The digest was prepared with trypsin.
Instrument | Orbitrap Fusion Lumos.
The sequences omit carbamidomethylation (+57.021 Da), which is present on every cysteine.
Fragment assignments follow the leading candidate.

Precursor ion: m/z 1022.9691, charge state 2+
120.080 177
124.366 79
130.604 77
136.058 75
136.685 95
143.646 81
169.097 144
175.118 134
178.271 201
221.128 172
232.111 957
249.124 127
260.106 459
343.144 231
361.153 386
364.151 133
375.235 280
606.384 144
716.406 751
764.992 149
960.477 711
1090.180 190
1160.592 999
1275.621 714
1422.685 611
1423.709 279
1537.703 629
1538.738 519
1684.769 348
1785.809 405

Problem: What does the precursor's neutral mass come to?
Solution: Neutral mass: 2043.924 Da; formula: (m/z − 1.00728) × 2.

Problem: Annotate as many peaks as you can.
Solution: 175.118 -> y1+; 375.235 -> y3+; 716.406 -> y6+; 960.477 -> y8+; 1160.592 -> y10+; 1275.621 -> y11+; 1422.685 -> y12+; 1537.703 -> y13+; 1684.769 -> y14+; 1785.809 -> y15+; 260.106 -> b2+; 361.153 -> b3+; 343.144 -> b3-H2O+; 232.111 -> a2+; 221.128 -> int. TF-CO; 249.124 -> int. TF; 364.151 -> int. TFD; 120.080 -> imm(F)

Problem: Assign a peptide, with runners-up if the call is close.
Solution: CVTFDFDSLEDNQVTVR, almost certain, 99%

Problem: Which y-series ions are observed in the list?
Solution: y1, y3, y6, y8, y10, y11, y12, y13, y14 and y15.

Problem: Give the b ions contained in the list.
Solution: b2 and b3.

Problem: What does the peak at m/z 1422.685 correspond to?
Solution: The signal at m/z 1422.685 corresponds to y12+, namely the last 12 residues (FDSLEDNQVTVR), charge 1+.